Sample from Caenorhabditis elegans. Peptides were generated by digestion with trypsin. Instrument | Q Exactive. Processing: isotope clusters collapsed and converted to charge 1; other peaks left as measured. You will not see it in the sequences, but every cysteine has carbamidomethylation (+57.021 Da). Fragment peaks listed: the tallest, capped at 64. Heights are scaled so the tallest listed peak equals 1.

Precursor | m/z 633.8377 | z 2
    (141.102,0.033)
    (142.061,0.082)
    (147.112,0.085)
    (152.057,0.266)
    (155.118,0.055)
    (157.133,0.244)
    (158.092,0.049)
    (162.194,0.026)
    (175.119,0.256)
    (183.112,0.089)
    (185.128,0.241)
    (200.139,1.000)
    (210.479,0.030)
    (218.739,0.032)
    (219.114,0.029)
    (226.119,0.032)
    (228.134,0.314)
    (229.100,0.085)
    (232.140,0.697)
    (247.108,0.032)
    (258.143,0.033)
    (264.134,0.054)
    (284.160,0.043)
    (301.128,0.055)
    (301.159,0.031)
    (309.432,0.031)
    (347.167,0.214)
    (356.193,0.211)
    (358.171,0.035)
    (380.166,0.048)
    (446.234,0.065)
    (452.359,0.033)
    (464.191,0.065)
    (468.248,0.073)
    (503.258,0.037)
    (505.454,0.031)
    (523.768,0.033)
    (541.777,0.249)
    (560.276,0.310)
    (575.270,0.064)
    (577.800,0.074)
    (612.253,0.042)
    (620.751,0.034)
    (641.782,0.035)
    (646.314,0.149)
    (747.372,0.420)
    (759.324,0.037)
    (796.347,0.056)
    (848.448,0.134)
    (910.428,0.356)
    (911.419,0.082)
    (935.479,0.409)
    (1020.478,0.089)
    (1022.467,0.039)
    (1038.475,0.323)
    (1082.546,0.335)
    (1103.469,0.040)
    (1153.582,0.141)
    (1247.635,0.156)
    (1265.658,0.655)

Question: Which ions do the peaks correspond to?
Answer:
y1 +K 147.11
y7 848.45
y8 +S 935.48
y9 +F 1082.55
y9++ 541.78
y10 +A 1153.58
b2 +IA 185.13
a2 157.13

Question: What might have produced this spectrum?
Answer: IAFSTLSERDK [0.99]

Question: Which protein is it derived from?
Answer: Mediator of RNA polymerase II transcription subunit 13 (let-19, Q93442), residues 1462 to 1472.